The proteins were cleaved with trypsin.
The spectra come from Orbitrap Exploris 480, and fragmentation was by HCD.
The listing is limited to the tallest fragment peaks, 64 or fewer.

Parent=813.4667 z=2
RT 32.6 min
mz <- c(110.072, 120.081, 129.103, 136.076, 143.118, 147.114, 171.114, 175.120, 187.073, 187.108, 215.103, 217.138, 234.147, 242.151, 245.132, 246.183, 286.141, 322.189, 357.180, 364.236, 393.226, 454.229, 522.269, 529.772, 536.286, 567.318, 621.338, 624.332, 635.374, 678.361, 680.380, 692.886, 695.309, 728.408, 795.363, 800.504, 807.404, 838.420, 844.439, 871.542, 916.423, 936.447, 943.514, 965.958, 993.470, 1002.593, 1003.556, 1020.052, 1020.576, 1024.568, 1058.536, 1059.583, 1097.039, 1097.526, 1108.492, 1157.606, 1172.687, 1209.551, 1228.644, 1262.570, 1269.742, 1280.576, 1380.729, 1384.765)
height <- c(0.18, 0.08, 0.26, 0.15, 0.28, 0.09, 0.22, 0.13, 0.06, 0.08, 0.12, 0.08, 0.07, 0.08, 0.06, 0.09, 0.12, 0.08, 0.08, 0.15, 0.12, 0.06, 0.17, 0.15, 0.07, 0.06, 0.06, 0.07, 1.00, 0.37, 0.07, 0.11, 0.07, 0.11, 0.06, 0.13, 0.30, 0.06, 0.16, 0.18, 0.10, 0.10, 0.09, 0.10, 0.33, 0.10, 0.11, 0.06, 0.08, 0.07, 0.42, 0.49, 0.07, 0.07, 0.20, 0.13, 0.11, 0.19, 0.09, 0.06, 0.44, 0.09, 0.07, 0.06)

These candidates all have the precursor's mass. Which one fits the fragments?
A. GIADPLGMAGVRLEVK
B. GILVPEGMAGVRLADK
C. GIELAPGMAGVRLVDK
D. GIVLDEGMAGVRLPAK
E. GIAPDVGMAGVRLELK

GIADPLGMAGVRLEVK, candidate A.

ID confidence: fairly high
Peak annotations:
mz,ion
129.10,y1-H2O+
143.12,a2+
147.11,y1+
171.11,b2+
187.07,int. AD
242.15,b3+
246.18,y2+
357.18,b4+
454.23,b5+
567.32,b6+
624.33,b7+
635.37,y12++
692.89,y13++
728.41,y14++
800.50,y7+
871.54,y8+
1002.59,y9+
1172.69,y11+
1269.74,y12+
1380.73,b14+
1384.77,y13+
Likely co-fragmented peptide: LLHPYGYVDVATDGEEGVEAFR/3 at m/z 813.07, with y1+ 175.12, y2+ 322.19, b3+ 364.24, y3+ 393.23, y4+ 522.27, y5+ 621.34, y6+ 678.36, y7+ 807.40, b7+ 844.44, y8+ 936.45, b8+ 943.51, y9+ 993.47, b9+ 1058.54, y10+ 1108.49, b10+ 1157.61, y11+ 1209.55, b11+ 1228.64, y12+ 1280.58